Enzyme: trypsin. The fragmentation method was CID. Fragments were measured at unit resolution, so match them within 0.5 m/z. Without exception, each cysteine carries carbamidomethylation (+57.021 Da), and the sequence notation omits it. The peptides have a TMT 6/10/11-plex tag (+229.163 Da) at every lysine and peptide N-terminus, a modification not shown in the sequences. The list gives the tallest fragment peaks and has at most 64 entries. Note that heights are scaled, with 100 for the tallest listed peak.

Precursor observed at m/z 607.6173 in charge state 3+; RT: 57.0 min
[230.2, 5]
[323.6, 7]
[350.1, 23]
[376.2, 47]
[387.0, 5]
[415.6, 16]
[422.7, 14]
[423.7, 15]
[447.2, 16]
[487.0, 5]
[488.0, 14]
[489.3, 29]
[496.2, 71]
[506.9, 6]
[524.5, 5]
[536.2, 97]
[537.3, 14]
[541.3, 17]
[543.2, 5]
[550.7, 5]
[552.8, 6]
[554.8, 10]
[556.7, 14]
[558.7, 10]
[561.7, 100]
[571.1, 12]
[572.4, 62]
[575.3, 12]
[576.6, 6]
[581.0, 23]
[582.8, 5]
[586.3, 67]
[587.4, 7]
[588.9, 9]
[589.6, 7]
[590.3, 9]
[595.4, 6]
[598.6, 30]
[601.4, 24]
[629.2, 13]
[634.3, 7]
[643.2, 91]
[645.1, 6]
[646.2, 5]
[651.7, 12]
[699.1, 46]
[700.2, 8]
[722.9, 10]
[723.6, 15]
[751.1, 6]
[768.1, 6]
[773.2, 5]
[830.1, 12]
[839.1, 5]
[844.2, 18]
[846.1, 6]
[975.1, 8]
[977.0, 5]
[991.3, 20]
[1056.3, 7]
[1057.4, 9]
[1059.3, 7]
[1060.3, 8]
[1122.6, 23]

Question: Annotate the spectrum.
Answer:
y1	376.2
y2	536.2
y3	699.1
y3 2+	350.1
y4	830.1
y4 2+	415.6
y5 2+	489.3
y6 2+	524.5
b5	773.2
b5 2+	387.0
b6	844.2
b6 2+	422.7
b7	991.3
b7 2+	496.2
b8 2+	561.7
b9 2+	643.2
b10 2+	723.6
b7-H2O 2+	487.0
b8-H2O 2+	552.8
b9-H2O 2+	634.3
y2 iso1	537.3
y3 iso1	700.2

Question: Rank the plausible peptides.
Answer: NEGQDAM[+15.9949]MYCK
Probability correct: 0.85
Other contenders: NEGQDAMM[+15.9949]YCK, probability 0.10
The doubt is over which residue is modified.

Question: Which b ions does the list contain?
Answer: b5, b6, b7, b8, b9 and b10.

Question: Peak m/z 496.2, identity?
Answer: Ion: b7 2+. m/z: 496.2. Corresponds to the first 7 residues (NEGQDAM), charge 2+.

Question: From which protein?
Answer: Neuroplastin (Nptn, P97300), residues 249 to 259.

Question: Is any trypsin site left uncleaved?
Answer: There are none.